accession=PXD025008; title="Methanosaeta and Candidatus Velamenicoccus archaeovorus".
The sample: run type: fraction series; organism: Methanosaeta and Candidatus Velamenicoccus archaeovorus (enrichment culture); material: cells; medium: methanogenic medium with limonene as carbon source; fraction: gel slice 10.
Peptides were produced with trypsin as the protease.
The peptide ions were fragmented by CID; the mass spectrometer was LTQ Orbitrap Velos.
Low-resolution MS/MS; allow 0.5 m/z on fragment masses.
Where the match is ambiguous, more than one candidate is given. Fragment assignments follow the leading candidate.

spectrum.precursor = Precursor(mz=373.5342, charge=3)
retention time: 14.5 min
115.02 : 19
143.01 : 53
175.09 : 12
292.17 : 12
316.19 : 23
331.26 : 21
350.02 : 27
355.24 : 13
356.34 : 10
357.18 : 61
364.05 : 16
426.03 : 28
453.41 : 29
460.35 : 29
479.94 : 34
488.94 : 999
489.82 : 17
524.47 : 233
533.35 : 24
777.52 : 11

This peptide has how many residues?
Number of residues: 11.

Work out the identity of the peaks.
488.94 = y9^2+, 524.47 = y10^2+, 143.01 = b2, 479.94 = y9-H2O^2+, 460.35 = y4, 350.02 = y10^3+, 331.26 = y3

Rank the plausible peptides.
AAAKEGMELAK
Assignment confidence: 0.99
Not ruled out: none